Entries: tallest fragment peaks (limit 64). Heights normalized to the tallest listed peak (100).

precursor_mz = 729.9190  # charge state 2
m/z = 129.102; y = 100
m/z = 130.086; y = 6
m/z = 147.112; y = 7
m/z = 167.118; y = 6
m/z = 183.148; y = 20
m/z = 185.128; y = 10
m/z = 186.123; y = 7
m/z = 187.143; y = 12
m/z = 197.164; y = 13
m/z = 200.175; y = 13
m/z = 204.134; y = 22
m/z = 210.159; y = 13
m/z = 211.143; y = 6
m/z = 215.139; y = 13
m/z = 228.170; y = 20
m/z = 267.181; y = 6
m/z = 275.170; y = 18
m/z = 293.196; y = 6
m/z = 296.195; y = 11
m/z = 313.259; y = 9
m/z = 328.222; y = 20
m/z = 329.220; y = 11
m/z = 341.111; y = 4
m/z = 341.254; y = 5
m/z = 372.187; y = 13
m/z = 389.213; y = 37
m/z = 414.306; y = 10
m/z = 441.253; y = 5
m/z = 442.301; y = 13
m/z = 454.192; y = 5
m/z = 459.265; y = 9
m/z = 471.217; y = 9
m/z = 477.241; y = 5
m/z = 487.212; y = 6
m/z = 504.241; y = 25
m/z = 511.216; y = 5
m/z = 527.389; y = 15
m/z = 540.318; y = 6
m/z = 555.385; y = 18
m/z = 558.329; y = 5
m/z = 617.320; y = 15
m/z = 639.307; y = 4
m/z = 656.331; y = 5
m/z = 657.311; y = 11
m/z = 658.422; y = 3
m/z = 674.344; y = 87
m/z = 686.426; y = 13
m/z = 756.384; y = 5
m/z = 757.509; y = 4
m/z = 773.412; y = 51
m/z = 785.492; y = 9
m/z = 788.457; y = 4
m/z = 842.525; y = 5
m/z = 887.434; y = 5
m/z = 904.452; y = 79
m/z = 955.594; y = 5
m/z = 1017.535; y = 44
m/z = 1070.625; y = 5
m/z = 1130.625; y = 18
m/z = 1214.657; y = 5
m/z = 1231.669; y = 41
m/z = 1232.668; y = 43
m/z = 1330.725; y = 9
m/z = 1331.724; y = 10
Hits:
  KVTLLMVGLDNAGK, probability 99%
Calculated monoisotopic mass: 1457.8276 Da
Error: -2.8 ppm
Matched intensity: 84%
Taxon: Homo sapiens
Observed mass: 1457.823 Da
Order not shown by the fragments: none
Assigned peaks:
m/z = 129.102; y = 100; label = y1-H2O
m/z = 130.086; y = 6; label = y1-NH3
m/z = 147.112; y = 7; label = y1
m/z = 167.118; y = 6; label = n/a
m/z = 183.148; y = 20; label = n/a
m/z = 185.128; y = 10; label = n/a
m/z = 186.123; y = 7; label = y2-H2O
m/z = 187.143; y = 12; label = internal TL-CO
m/z = 197.164; y = 13; label = n/a
m/z = 200.175; y = 13; label = a2
m/z = 204.134; y = 22; label = y2
m/z = 210.159; y = 13; label = b2-H2O
m/z = 211.143; y = 6; label = b2-NH3
m/z = 215.139; y = 13; label = internal TL
m/z = 228.170; y = 20; label = b2
m/z = 267.181; y = 6; label = n/a
m/z = 275.170; y = 18; label = y3
m/z = 293.196; y = 6; label = n/a
m/z = 296.195; y = 11; label = n/a
m/z = 313.259; y = 9; label = n/a
m/z = 328.222; y = 20; label = internal TLL
m/z = 329.220; y = 11; label = b3
m/z = 341.111; y = 4; label = n/a
m/z = 341.254; y = 5; label = n/a
m/z = 372.187; y = 13; label = y4-NH3
m/z = 389.213; y = 37; label = y4
m/z = 414.306; y = 10; label = a4
m/z = 441.253; y = 5; label = n/a
m/z = 442.301; y = 13; label = b4
m/z = 454.192; y = 5; label = n/a
m/z = 459.265; y = 9; label = internal TLLM
m/z = 471.217; y = 9; label = n/a
m/z = 477.241; y = 5; label = n/a
m/z = 487.212; y = 6; label = y5-NH3
m/z = 504.241; y = 25; label = y5
m/z = 511.216; y = 5; label = n/a
m/z = 527.389; y = 15; label = a5
m/z = 540.318; y = 6; label = n/a
m/z = 555.385; y = 18; label = b5
m/z = 558.329; y = 5; label = n/a
m/z = 617.320; y = 15; label = y6
m/z = 639.307; y = 4; label = n/a
m/z = 656.331; y = 5; label = y7-H2O
m/z = 657.311; y = 11; label = n/a
m/z = 658.422; y = 3; label = n/a
m/z = 674.344; y = 87; label = y7
m/z = 686.426; y = 13; label = b6
m/z = 756.384; y = 5; label = y8-NH3
m/z = 757.509; y = 4; label = n/a
m/z = 773.412; y = 51; label = y8
m/z = 785.492; y = 9; label = b7
m/z = 788.457; y = 4; label = n/a
m/z = 842.525; y = 5; label = n/a
m/z = 887.434; y = 5; label = y9-NH3
m/z = 904.452; y = 79; label = y9
m/z = 955.594; y = 5; label = b9
m/z = 1017.535; y = 44; label = y10
m/z = 1070.625; y = 5; label = b10
m/z = 1130.625; y = 18; label = y11
m/z = 1214.657; y = 5; label = n/a
m/z = 1231.669; y = 41; label = y12
m/z = 1232.668; y = 43; label = y12 13C
m/z = 1330.725; y = 9; label = y13
m/z = 1331.724; y = 10; label = y13 13C

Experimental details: The sample originates from Homo sapiens. The peptides result from digestion with trypsin. The fragmentation method was HCD.